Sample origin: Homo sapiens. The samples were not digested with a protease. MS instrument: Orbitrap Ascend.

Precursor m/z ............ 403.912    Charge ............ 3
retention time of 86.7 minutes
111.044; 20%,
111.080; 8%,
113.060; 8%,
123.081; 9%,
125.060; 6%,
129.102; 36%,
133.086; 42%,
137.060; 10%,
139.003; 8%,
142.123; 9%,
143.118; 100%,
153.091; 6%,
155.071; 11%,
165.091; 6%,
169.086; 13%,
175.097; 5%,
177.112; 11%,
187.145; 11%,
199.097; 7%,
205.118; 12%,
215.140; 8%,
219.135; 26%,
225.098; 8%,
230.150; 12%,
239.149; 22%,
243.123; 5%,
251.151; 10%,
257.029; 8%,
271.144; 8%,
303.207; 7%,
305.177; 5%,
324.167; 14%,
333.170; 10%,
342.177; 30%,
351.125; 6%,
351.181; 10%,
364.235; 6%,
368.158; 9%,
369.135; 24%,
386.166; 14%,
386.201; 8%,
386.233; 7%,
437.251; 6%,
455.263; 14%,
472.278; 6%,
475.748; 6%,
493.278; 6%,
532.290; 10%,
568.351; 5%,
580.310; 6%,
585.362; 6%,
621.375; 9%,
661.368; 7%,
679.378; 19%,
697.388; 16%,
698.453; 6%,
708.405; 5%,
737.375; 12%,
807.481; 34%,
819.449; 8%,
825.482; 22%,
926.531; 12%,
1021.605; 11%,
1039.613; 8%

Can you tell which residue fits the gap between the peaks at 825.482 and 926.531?
The step is 101.049; threonine (T) has residue mass 101.048 and matches it.

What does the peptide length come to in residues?
Number of residues: 11.

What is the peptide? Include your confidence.
GILTKELLHSV
Assignment confidence: high, 99%

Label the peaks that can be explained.
205.118 = y2; 342.177 = y3; 455.263 = y4; 568.351 = y5; 697.388 = y6; 825.482 = y7; 926.531 = y8; 1039.613 = y9; 324.167 = y3-H2O; 437.251 = y4-H2O; 679.378 = y6-H2O; 807.481 = y7-H2O; 1021.605 = y9-H2O; 143.118 = a2; 364.235 = int(LLH); 472.278 = int(LTKE); 493.278 = int(ELLH)